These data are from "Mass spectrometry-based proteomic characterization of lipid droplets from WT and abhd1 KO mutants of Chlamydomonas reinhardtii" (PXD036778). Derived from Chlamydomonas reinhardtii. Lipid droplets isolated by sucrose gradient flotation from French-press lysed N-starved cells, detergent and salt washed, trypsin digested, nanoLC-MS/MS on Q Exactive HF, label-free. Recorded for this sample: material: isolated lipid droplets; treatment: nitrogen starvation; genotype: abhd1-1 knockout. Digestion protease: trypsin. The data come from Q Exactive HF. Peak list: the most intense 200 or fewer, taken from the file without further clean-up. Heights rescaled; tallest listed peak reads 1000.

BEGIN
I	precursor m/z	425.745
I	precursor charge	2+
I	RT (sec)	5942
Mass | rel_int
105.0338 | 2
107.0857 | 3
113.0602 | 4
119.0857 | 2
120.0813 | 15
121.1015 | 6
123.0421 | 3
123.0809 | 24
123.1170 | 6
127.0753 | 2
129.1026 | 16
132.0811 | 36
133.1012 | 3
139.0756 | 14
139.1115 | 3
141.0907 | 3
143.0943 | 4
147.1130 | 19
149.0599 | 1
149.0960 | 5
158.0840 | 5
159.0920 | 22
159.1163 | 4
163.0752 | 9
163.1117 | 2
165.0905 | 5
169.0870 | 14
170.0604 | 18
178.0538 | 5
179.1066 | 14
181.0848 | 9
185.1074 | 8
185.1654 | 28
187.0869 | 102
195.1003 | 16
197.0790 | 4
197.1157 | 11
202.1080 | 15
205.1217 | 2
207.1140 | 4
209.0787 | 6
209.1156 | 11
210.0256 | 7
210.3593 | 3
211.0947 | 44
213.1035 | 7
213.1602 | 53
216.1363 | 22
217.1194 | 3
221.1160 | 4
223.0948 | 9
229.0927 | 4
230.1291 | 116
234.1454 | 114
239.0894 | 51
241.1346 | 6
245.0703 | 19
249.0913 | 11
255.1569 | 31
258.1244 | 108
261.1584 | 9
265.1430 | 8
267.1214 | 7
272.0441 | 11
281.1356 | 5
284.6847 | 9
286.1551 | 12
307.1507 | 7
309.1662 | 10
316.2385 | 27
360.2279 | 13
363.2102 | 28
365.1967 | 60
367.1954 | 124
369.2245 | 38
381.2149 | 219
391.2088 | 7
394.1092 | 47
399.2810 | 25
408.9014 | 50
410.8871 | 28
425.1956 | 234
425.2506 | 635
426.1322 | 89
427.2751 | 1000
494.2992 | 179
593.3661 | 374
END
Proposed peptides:
  AWVLFSK - 99%
Elemental formula: C43H63N9O9 | Share of listed intensity explained: 30% | Bonds covered: 5 of 6 | Source protein: Phospholipid/glycerol acyltransferase domain-containing protein (CHLRE_05g248150v5, A0A2K3DS05) | Protein's organism: Chlamydomonas reinhardtii | Neutral mass: 849.475 Da | Order taken from the database: A1-W2
Fragment assignments:
120.08: imm. F
129.10: y1-H2O
147.11: y1
159.09: imm. W
185.17: int VL-CO
213.16: int VL
216.14: y2-H2O
217.12: y2-NH3
230.13: a2
234.15: y2
258.12: b2
261.16: int LF
286.16: int WV
360.23: int VLF
381.21: y3
494.30: y4
593.37: y5